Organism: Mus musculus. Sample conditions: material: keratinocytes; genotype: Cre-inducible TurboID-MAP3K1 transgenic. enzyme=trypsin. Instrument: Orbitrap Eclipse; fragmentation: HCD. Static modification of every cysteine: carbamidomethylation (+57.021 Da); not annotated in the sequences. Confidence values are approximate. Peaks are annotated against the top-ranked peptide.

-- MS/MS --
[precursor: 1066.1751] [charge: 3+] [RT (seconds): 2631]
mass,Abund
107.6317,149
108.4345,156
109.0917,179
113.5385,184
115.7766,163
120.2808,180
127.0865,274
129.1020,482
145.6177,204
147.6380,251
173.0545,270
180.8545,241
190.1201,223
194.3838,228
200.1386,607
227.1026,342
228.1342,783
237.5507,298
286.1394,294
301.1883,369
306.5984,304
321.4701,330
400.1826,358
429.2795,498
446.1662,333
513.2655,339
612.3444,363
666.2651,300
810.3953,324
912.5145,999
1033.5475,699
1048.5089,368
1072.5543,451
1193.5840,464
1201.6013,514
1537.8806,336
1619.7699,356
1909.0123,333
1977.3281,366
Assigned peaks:
y3: 301.1883
y4: 429.2795
y9: 912.5145
y10: 1072.5543
y11: 1201.6013
b2: 173.0545
b3: 286.1394
b4: 400.1826
b5: 513.2655
y1-H2O: 129.1020
b12-CH4SO: 1193.5840
Peptide candidates: {"GDINIEGPSM[+15.9949]NIEGPELNVECPEGSLKGPK": 0.90}
Modified residues: oxidation on M10 | Formula: C134H218N36O50S2 | Explained intensity: 36% | Cleavages seen: 9 of 29 | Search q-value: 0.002 | Protein: AHNAK nucleoprotein (Ahnak, E9Q616) | Neutral mass: 3195.503 Da | Order not fixed by the main ion series: G1-D2, E6-V19, P22-L26, G28-K30